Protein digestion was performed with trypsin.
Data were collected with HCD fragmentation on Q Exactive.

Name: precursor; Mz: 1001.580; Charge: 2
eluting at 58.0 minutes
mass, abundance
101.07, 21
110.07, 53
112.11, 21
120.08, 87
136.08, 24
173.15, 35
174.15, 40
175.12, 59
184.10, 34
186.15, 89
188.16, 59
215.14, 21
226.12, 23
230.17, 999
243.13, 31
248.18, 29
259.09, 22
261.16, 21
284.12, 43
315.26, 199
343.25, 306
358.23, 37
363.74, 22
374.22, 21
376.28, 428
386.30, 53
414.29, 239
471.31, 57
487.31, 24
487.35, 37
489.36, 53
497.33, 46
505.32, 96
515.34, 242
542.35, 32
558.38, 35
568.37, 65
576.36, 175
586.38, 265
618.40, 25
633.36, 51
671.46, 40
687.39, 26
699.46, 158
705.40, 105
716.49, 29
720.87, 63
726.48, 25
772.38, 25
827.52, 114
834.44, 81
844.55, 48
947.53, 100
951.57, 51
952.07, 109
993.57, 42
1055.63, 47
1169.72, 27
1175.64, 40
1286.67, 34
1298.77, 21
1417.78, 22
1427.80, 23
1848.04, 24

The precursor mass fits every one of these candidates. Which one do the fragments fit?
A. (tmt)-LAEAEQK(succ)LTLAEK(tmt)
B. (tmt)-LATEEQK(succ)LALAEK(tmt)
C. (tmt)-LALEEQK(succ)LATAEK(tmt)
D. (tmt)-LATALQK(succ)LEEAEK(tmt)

D = (tmt)-LATALQK(succ)LEEAEK(tmt).

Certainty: 0.90
Annotation: imm. Q (101.07), internal LE-CO (215.14), cleaved tag (230.17), internal LE (243.13), internal EE (259.09), a1 (315.26), b1 (343.25), y1 (376.28), a2 (386.30), b2 (414.29), y2-H2O (487.31), a3 (487.35), b3-H2O (497.33), y2 (505.32), b3 (515.34), a4 (558.38), b4-H2O (568.37), y3 (576.36), b4 (586.38), a5 (671.46), y4-H2O (687.39), b5 (699.46), y4 (705.40), b6 (827.52), y5 (834.44), y6 (947.53), b7 (1055.63), y7 (1175.64), y8-NH3 (1286.67)